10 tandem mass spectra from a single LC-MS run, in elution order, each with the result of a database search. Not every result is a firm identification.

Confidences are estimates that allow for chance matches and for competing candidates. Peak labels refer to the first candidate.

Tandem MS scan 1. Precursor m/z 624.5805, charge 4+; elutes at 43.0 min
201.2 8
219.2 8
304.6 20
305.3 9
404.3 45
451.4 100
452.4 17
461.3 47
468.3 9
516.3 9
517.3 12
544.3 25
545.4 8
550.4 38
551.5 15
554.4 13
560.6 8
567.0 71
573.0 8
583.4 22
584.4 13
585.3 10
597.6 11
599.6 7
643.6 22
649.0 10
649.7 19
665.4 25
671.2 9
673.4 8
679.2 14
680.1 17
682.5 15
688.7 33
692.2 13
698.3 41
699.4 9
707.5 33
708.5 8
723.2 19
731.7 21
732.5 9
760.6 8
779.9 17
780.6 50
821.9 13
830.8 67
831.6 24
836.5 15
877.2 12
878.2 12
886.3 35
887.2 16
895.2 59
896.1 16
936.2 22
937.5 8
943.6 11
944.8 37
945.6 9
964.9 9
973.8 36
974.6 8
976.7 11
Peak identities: [(451.4, "y1 +K[iTRAQ8plex]"), (550.4, "y2 +V"), (665.4, "y3 +D"), (780.6, "y4 +D"), (976.7, "y6 +PV"), (567.0, "y7++ +R"), (723.2, "y10++ +SQD[Dehydrated]"), (779.9, "y11++ +N"), (830.8, "y12++ +T"), (554.4, "y12+++"), (895.2, "y13++ +E"), (944.8, "y14++ +V"), (698.3, "y16+++ +GM[Oxidation]"), (404.3, "b1 +[iTRAQ8plex]-V"), (461.3, "b2 +G"), (707.5, "b4 +M[Oxidation]V"), (836.5, "b5 +E"), (937.5, "b6 +T"), (682.5, "b10++"), (760.6, "b11++ +R"), (973.8, "b15++"), (679.2, "y15+++ or y9++"), (452.4, "y1 M+1"), (551.5, "y2 M+1"), (708.5, "b4 M+1")]
Ranked matches:
1. [iTRAQ8plex]-VGM[Oxidation]VETNSQD[Dehydrated]RPVDDVK[iTRAQ8plex]: 30%
2. [iTRAQ8plex]-VGM[Oxidation]VETNS[Dehydrated]QDRPVDDVK[iTRAQ8plex]: 30%
3. [iTRAQ8plex]-VGM[Oxidation]VET[Dehydrated]NSQDRPVDDVK[iTRAQ8plex]: 20%
From protein: Peptidyl-prolyl cis-trans isomerase (Ppil1, Q4KLI4); Measured neutral mass: 2494.293 Da

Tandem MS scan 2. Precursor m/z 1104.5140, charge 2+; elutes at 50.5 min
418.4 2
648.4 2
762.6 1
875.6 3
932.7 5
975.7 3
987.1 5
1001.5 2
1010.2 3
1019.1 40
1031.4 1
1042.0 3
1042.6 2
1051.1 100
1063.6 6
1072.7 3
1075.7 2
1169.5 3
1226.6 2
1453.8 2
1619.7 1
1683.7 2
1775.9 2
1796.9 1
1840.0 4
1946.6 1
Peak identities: [(418.4, "b1 +[iTRAQ8plex]-I"), (648.4, "b3 +TE"), (762.6, "b4 +N"), (875.6, "b5 +I"), (932.7, "b6 +G"), (1075.7, "b7-NH3")]
Ranked matches:
1. [iTRAQ8plex]-ITENIGC[Carbamidomethyl]VM[Dioxidation]TGM[Oxidation]TADSR: 35%
Measured neutral mass: 2207.013 Da

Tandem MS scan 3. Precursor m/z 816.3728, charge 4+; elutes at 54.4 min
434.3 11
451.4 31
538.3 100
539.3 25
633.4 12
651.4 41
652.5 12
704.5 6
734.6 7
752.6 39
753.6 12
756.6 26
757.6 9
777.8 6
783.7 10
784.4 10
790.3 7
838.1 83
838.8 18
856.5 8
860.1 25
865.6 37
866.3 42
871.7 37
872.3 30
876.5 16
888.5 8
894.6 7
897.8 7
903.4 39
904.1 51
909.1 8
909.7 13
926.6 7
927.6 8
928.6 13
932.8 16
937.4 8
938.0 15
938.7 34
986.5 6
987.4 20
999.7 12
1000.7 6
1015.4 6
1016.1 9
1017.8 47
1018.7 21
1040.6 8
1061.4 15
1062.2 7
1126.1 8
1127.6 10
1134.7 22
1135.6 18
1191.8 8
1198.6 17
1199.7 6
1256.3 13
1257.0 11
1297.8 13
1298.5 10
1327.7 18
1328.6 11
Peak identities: [(451.4, "y1 +K[iTRAQ8plex]"), (538.3, "y2 +S"), (651.4, "y3 +L"), (752.6, "y4 +T"), (927.6, "b5"), (1040.6, "b6 +L"), (1127.6, "b7 +S"), (937.4, "b13++"), (1017.8, "b14++ +C[Carbamidomethyl]"), (1061.4, "b15++ +S"), (1134.7, "b16++ +M[Oxidation]"), (1191.8, "b17++ +N"), (1256.3, "b18++ +E"), (434.3, "y1-NH3"), (633.4, "y3-H2O"), (734.6, "y4-H2O"), (928.6, "b13-H2O++"), (539.3, "y2 M+1"), (652.5, "y3 M+1"), (753.6, "y4 M+1")]
Ranked matches:
1. [iTRAQ8plex]-SYEDQLSMM[Dioxidation]SDHLC[Carbamidomethyl]SM[Oxidation]NETLSK[iTRAQ8plex]: 40%
2. [iTRAQ8plex]-SYEDQLSM[Dioxidation]MSDHLC[Carbamidomethyl]SM[Oxidation]NETLSK[iTRAQ8plex]: 40%
3. [iTRAQ8plex]-SYEDQLSM[Dioxidation]M[Oxidation]SDHLC[Carbamidomethyl]SMNETLSK[iTRAQ8plex]: 5%
From protein: Protein phosphatase 1 regulatory subunit 21 (Ppp1r21, F1LYZ8); Measured neutral mass: 3261.462 Da

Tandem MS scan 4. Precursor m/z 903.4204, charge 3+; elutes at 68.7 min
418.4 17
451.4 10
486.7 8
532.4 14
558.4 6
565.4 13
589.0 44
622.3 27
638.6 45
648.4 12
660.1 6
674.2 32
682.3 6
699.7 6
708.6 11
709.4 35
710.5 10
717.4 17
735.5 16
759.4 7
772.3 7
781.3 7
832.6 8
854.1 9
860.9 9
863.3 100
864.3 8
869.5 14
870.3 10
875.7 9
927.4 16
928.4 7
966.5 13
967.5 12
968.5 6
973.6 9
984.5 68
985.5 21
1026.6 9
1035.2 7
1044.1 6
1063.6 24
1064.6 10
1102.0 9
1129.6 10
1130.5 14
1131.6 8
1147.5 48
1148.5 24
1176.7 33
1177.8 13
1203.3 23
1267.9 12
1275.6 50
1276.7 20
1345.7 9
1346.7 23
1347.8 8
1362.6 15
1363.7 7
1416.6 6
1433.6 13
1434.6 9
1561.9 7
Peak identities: [(451.4, "y3 +M[Oxidation]ER"), (565.4, "y4 +N"), (622.3, "y5 +G"), (709.4, "y6 +S"), (927.4, "y7 +W[Dioxidation]"), (984.5, "y8 +G"), (1147.5, "y9 +Y"), (1275.6, "y10 +Q"), (638.6, "y10++"), (1362.6, "y11 +S"), (1433.6, "y12 +A"), (418.4, "b1 +[iTRAQ8plex]-L"), (648.4, "b3 +TE"), (735.5, "b4 +S"), (832.6, "b5 +P"), (1063.6, "b7 +C[Carbamidomethyl]A"), (1176.7, "b8 +L"), (589.0, "b8++"), (1346.7, "b10 +VA"), (674.2, "b10++"), (1561.9, "b12 +SQ"), (863.3, "b13++ +Y"), (1044.1, "b16++ +GW[Dioxidation]S"), (1203.3, "b19++ +GNM[Oxidation]"), (1267.9, "b20++ +E"), (966.5, "y8-H2O"), (1130.5, "y9-NH3"), (1416.6, "y12-NH3"), (854.1, "b13-H2O++"), (1035.2, "b16-H2O++"), (708.6, "b11-H2O++ or y12-H2O++"), (717.4, "y12++ or b11++"), (1129.6, "b18++ or y9-H2O"), (710.5, "y6 M+1"), (928.4, "y7 M+1"), (985.5, "y8 M+1"), (1064.6, "b7 M+1"), (1131.6, "y9-NH3 M+1"), (1148.5, "y9 M+1"), (1177.8, "b8 M+1"), (1276.7, "y10 M+1"), (1347.8, "b10 M+1"), (1363.7, "y11 M+1"), (1434.6, "y12 M+1")]
Ranked matches:
1. [iTRAQ8plex]-LTESPC[Carbamidomethyl]ALVASQYGW[Dioxidation]SGNM[Oxidation]ER: 90%
Molecular formula: C107[13C]7H178N31[15N]O40S2; Cleavages seen: 18 of 20; From protein: Endoplasmin (Hsp90b1, Q66HD0); Measured neutral mass: 2707.239 Da

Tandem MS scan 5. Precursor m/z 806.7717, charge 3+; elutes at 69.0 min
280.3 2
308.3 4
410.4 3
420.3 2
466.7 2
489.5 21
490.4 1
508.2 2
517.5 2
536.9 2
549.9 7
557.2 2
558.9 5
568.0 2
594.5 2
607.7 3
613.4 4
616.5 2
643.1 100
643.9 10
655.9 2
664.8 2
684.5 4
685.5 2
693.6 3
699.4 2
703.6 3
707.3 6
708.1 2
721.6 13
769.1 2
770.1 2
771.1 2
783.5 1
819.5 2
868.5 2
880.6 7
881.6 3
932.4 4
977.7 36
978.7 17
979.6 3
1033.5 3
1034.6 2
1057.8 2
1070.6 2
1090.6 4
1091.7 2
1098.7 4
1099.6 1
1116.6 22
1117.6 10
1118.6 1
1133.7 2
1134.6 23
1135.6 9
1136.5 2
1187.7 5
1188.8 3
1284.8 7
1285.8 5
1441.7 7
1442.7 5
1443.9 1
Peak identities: [(613.4, "y5"), (783.5, "y7 +VA"), (880.6, "y8 +P"), (977.7, "y9 +P"), (489.5, "y9++"), (1090.6, "y10 +L"), (1187.7, "y11 +P"), (594.5, "y11++"), (1284.8, "y12 +P"), (643.1, "y12++"), (693.6, "y13++ +T"), (420.3, "b1 +[iTRAQ8plex]-N[Deamidated]"), (410.4, "b4++ +HM[Oxidation]D"), (932.4, "b5 +I"), (466.7, "b5++"), (1033.5, "b6 +T"), (517.5, "b6++"), (1134.6, "b7 +T"), (616.5, "b8++ +P"), (1441.7, "b10 +PL"), (721.6, "b10++"), (770.1, "b11++ +P"), (536.9, "y10-H2O++"), (1116.6, "b7-H2O"), (881.6, "y8 M+1"), (978.7, "y9 M+1"), (1034.6, "b6 M+1"), (1091.7, "y10 M+1"), (1135.6, "b7 M+1"), (1188.8, "y11 M+1"), (1285.8, "y12 M+1"), (1442.7, "b10 M+1")]
Ranked matches:
1. [iTRAQ8plex]-N[Deamidated]HM[Oxidation]DITTPPLPPVAPEVLR: 95%
Molecular formula: C101[13C]7H176N27[15N]O32S; Cleavages seen: 11 of 18; Measured neutral mass: 2417.293 Da

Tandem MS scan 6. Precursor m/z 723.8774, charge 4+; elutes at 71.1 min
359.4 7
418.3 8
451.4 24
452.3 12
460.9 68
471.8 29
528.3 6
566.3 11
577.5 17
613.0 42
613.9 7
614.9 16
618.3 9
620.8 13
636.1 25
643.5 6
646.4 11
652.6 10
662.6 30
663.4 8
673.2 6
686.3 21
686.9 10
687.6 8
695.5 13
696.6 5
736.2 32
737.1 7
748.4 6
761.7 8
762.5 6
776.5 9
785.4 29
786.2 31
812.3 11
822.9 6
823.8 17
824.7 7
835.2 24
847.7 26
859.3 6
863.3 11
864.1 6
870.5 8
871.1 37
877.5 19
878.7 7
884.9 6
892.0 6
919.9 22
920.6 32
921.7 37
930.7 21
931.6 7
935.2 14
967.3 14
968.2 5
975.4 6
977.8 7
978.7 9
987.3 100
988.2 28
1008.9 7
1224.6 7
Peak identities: no assignments
Ranked matches: unknown
Measured neutral mass: 2891.480 Da

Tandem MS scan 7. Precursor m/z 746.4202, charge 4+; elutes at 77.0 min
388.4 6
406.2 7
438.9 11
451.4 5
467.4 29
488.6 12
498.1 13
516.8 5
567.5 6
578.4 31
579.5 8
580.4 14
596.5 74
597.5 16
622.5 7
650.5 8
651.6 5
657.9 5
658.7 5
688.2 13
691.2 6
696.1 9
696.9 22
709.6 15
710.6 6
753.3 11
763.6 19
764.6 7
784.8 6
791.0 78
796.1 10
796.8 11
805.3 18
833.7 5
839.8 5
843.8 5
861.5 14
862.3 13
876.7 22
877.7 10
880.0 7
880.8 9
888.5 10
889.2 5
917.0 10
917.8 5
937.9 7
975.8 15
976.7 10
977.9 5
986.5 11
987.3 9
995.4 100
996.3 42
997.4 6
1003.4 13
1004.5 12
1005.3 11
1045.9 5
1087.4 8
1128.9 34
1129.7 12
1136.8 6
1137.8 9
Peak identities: no assignments
Ranked matches: unidentified
Measured neutral mass: 2981.652 Da

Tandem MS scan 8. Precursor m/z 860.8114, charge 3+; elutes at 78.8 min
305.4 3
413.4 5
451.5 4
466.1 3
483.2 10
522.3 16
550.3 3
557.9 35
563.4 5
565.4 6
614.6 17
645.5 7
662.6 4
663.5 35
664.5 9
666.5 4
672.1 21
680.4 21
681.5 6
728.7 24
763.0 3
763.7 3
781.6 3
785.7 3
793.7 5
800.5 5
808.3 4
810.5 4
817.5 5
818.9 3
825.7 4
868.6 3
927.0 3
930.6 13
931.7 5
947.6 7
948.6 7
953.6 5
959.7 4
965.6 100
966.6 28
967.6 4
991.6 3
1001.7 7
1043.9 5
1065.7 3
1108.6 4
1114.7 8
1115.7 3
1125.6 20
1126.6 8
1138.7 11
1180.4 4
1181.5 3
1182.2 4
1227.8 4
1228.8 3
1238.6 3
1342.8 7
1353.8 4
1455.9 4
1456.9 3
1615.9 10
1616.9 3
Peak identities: [(451.5, "y1 +K[iTRAQ8plex]"), (565.4, "y2 +N"), (666.5, "y3 +T"), (781.6, "y4 +D"), (868.6, "y5 +S"), (965.6, "y6 +P"), (483.2, "y6++"), (1125.6, "y7 +C[Carbamidomethyl]"), (563.4, "y7++"), (1238.6, "y8 +L"), (1353.8, "y9 +D"), (959.7, "y15++"), (550.3, "b3 +[iTRAQ8plex]-SAS"), (663.5, "b4 +I"), (817.5, "b6 +PG"), (930.6, "b7 +I"), (1114.7, "b9 +LA"), (557.9, "b9++"), (1227.8, "b10 +L"), (614.6, "b10++"), (1342.8, "b11 +D"), (672.1, "b11++"), (1455.9, "b12 +L"), (728.7, "b12++"), (1615.9, "b13 +C[Carbamidomethyl]"), (1065.7, "b18++"), (947.6, "y6-H2O"), (948.6, "y6-NH3"), (1108.6, "y7-NH3"), (645.5, "b4-H2O"), (522.3, "a3"), (664.5, "b4 M+1"), (931.7, "b7 M+1"), (966.6, "y6 M+1"), (1115.7, "b9 M+1"), (1126.6, "y7 M+1"), (1228.8, "b10 M+1"), (1456.9, "b12 M+1"), (1616.9, "b13 M+1")]
Ranked matches:
1. [iTRAQ8plex]-SASIPGILALDLC[Carbamidomethyl]PSDTNK[iTRAQ8plex]: 99%
Molecular formula: C98[13C]14H190N28[15N]2O36S; Cleavages seen: 14 of 18; From protein: Pre-mRNA-processing factor 19 (Prpf19, Q9JMJ4); Measured neutral mass: 2579.412 Da

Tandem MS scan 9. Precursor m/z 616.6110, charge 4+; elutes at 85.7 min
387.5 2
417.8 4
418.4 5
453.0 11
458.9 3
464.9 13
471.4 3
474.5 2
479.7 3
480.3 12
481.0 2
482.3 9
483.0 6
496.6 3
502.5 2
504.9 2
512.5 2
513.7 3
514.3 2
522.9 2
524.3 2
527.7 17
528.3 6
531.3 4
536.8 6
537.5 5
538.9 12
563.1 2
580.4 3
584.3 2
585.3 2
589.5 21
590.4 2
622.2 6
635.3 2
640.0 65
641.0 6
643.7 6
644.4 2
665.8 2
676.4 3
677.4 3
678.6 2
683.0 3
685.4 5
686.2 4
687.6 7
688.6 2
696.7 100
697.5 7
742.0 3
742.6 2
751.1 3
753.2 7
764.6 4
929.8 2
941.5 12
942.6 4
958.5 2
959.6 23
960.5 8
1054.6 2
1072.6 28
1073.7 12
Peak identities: [(482.3, "y5++"), (538.9, "y6++ +L"), (640.0, "y8++ +TT"), (696.7, "y9++ +I"), (464.9, "y9+++"), (753.2, "y10++ +I"), (418.4, "b1 +[iTRAQ8plex]-I"), (531.3, "b2 +L"), (959.6, "b6"), (480.3, "b6++"), (1072.6, "b7 +I"), (751.1, "b11++"), (941.5, "b6-H2O"), (589.5, "y7++ or y2-H2O"), (942.6, "b6-H2O M+1"), (960.5, "b6 M+1"), (1073.7, "b7 M+1")]
Ranked matches:
1. [iTRAQ8plex]-ILDDDT[Dehydrated]IITTLENLK[iTRAQ8plex]R: 25%
2. [iTRAQ8plex]-ILD[Dehydrated]DDTIITTLENLK[iTRAQ8plex]R: 20%
3. [iTRAQ8plex]-ILDD[Dehydrated]DTIITTLENLK[iTRAQ8plex]R: 20%
4. [iTRAQ8plex]-ILDDD[Dehydrated]TIITTLENLK[iTRAQ8plex]R: 20%
Measured neutral mass: 2462.415 Da

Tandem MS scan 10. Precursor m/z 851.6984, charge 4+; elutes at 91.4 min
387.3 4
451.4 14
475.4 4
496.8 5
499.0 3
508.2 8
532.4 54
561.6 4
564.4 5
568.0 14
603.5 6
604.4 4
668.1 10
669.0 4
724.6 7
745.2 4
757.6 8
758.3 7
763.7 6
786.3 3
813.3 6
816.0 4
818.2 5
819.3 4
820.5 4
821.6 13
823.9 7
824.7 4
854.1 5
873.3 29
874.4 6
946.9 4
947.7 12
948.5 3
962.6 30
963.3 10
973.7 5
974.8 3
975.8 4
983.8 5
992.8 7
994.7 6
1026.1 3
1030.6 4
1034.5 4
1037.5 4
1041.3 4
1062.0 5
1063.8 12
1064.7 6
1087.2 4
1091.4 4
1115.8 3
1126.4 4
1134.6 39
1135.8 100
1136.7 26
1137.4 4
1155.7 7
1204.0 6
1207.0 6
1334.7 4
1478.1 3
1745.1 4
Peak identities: [(451.4, "y1 +K[iTRAQ8plex]"), (564.4, "y2 +I"), (724.6, "y3 +C[Carbamidomethyl]"), (1115.8, "y6 +YID"), (1745.1, "y12"), (873.3, "y12++"), (1030.6, "y15++ +DSI"), (1087.2, "y16++ +L"), (1135.8, "y17++ +P"), (1207.0, "y19++ +AA"), (475.4, "b2 +[iTRAQ8plex]-GL"), (603.5, "b3 +Q"), (763.7, "b4 +C[Carbamidomethyl]"), (532.4, "b7++ +TQA"), (1134.6, "b8 +A"), (568.0, "b8++"), (983.8, "b16-H2O++"), (821.6, "y4-H2O or b13-H2O++"), (1063.8, "b7 or b18++")]
Ranked matches:
1. [iTRAQ8plex]-GLQC[Carbamidomethyl]TQAAPLDSIPNLAAYYIDC[Carbamidomethyl]IK[iTRAQ8plex]: 99%
Molecular formula: C137[13C]14H243N37[15N]2O45S2; Cleavages seen: 13 of 24; From protein: Fatty acid synthase (Fasn, P12785); Measured neutral mass: 3402.764 Da

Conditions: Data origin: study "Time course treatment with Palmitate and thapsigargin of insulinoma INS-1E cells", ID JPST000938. The sample was sourced from Rattus rattus. Sample conditions: material: INS-1E insulinoma cells; strain: INS-1E. Protease: trypsin. Spectra from LTQ Orbitrap Velos, fragmentation method CID. Fragment masses are of low resolution, good to about 0.5 m/z.